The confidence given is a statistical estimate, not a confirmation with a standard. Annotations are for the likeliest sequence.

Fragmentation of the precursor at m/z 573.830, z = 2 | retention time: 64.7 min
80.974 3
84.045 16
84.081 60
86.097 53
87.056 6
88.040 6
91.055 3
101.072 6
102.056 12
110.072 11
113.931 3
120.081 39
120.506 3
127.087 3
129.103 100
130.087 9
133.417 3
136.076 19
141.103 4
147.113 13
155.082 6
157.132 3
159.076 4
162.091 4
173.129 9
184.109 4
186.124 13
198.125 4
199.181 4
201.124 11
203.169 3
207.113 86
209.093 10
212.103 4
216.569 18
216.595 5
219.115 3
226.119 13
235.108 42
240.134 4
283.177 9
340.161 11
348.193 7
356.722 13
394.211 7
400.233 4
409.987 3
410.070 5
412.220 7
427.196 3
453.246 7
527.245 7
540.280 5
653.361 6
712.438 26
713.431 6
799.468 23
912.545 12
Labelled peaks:
- Q-NH3 immonium, 84.05
- K-NH3 immonium, 84.08
- L/I immonium, 86.10
- N immonium, 87.06
- Q immonium, 101.07
- F immonium, 120.08
- y1-H2O, 129.10
- y1-NH3, 130.09
- y1, 147.11
- int. LS-CO, 173.13
- int. PN-CO, 184.11
- int. LS, 201.12
- a2, 207.11
- int. PN, 212.10
- b2, 235.11
- int. PNQ, 340.16
- b3, 348.19
- y6^2+, 356.72
- y7^2+, 400.23
- int. LSPN, 412.22
- int. SPNQ, 427.20
- int. PNQI, 453.25
- y6, 712.44
- y7, 799.47
- y8, 912.55
Best hit: SFLSPNQILK (confidence 0.90)
Mods: none | Formula: C53H87N13O15 | Share of listed intensity explained: 73% | Cleavages seen: 4 of 9 | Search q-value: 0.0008 | Order not fixed by the main ion series: S1-F2, P5-L9

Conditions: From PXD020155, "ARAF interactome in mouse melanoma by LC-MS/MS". The sample was sourced from Mus musculus. The study asks which proteins bind ARAF in NRAS-mutated mouse melanoma cells. Endogenous ARAF was immunoprecipitated from ARAF-only cells (BRAF and CRAF double knockout, 5 replicates) and from control cells with shRNA knockdown of ARAF (4 replicates). The immune complexes were compared by label-free quantitative LC-MS/MS. Sample details: strain: NRAS-mutated mouse melanoma cells; material: cultured melanoma cells; medium: HAM F-12 with 10% fetal bovine serum; extract: anti-ARAF immunoprecipitation, on-bead tryptic digest. Digest: trypsin. Fragmentation: HCD; instrument: Q Exactive HF-X.